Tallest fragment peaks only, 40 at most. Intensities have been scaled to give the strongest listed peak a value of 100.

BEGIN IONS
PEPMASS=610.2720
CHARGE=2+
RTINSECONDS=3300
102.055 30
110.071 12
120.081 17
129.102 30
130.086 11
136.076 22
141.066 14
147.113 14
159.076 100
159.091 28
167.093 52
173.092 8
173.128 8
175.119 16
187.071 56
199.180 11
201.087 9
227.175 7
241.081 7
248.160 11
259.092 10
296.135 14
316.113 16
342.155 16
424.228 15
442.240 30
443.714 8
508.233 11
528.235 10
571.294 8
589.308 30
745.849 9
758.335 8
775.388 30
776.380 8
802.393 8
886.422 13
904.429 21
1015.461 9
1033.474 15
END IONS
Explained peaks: 147.113 y1 +K | 248.160 y2 +T | 442.240 y3 +H[Carbamidomethyl] | 589.308 y4 +F | 775.388 y5 +W | 904.429 y6 +E | 1033.474 y7 +E | 187.071 b2 +DA | 316.113 b3 +E | 129.102 y1-H2O | 130.086 y1-NH3 | 424.228 y3-H2O | 571.294 y4-H2O | 886.422 y6-H2O | 443.714 y6-H2O(2+) | 1015.461 y7-H2O | 508.233 y7-H2O(2+) | 159.076 a2 | 173.092 int. AE-CO | 201.087 int. AE | 241.081 int. EE-H2O | 259.092 int. EE | 296.135 int. H[Carbamidomethyl]T | 342.155 int. FH[Carbamidomethyl] | 528.235 int. WFH[Carbamidomethyl] | 102.055 E immonium | 110.071 H immonium | 120.081 F immonium | 159.091 W immonium
Rank 1: DAEEWFH[Carbamidomethyl]TK (0.90)
Modifications: carbamidomethylation on H7 | Molecular formula: C55H74N14O18 | Theoretical neutral mass: 1218.5306 Da | Error: -0.9 ppm | Matched intensity: 78% | From protein: Keratin, type I cytoskeletal 13 (KRT13, P13646) | Species: Homo sapiens | Observed mass: 1218.529 Da

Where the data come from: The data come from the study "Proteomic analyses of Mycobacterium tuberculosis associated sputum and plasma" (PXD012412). The study's record names Mycobacterium tuberculosis and Homo sapiens. Recorded for this sample: extract: FASP tryptic digest. Proteins were proteolysed with trypsin. Instrument: Q Exactive (fragmentation by HCD).